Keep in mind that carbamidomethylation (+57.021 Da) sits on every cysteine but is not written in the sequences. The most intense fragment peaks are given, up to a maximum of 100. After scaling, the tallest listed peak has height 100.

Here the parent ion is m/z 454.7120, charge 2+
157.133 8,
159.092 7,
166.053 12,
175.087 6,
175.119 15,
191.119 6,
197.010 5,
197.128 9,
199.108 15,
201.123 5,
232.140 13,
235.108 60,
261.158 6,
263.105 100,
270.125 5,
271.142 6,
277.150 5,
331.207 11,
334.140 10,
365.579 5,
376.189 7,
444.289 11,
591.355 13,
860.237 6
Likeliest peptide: DFAAQLPM(ox)
ID confidence: 0.95
Other candidates: nothing close
Modifications: oxidation on M8
Formula: C40H61N9O13S
Calculated mass: 907.4110 Da
Precursor mass error: -1.7 ppm
Cleavages seen: 4 of 7
Protein match: DUF2267 domain-containing protein (aq_888, O67038)
Observed mass: 907.409 Da
Peak assignments:
166.053	y1
376.189	y3
263.105	b2
334.140	b3
199.108	y2-CH4SO
235.108	a2
271.142	AAQ internal

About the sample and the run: The sample was sourced from Aquifex aeolicus. Sample details: strain: VF5; material: cells; medium: SME mineral medium with thiosulfate under H2/CO2; time: late exponential phase; extract: total protein extract (5% SDS), S-Trap digestion. Cleavage enzyme: trypsin. Instrument: Q Exactive (fragmentation by HCD).